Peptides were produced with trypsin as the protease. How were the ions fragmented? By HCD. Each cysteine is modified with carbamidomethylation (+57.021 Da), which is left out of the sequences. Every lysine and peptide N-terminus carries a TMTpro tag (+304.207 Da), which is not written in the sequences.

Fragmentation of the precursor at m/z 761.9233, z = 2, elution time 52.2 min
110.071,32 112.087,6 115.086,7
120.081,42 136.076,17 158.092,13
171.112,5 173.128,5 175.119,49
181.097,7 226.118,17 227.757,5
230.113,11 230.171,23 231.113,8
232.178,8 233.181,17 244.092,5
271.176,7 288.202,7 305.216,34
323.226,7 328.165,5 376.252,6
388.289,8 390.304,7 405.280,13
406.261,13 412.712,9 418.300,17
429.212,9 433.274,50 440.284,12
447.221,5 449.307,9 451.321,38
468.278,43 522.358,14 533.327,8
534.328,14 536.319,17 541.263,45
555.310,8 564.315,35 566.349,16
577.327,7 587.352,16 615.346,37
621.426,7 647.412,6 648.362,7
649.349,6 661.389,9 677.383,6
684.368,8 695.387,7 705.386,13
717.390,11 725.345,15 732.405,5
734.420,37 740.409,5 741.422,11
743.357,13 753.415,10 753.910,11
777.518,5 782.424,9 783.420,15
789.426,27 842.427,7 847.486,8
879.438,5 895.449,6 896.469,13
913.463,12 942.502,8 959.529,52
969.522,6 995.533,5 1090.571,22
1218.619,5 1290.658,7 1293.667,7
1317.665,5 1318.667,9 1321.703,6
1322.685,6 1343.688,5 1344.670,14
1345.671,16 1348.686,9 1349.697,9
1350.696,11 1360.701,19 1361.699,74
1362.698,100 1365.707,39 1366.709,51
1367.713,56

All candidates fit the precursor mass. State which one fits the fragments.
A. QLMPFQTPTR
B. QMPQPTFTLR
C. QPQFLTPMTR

B: QMPQPTFTLR. Series b and y, matched ions: 3 for A, 9 for B and 3 for C.

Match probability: 99%
Interpreted peaks:
959.529: y8
433.274: b1
175.119: y1
120.081: imm. F
734.420: y6
564.315: b2
305.216: tag ion
789.426: b4
1090.571: y9
536.319: y4
158.092: y1-NH3
405.280: a1
717.390: y6-NH3
753.415: precursor-NH3++
942.502: y8-NH3
271.176: y2-NH3
288.202: y2
112.087: imm. R-NH3
969.522: b6-H2O
447.221: internal PTFT
1218.619: b8-NH3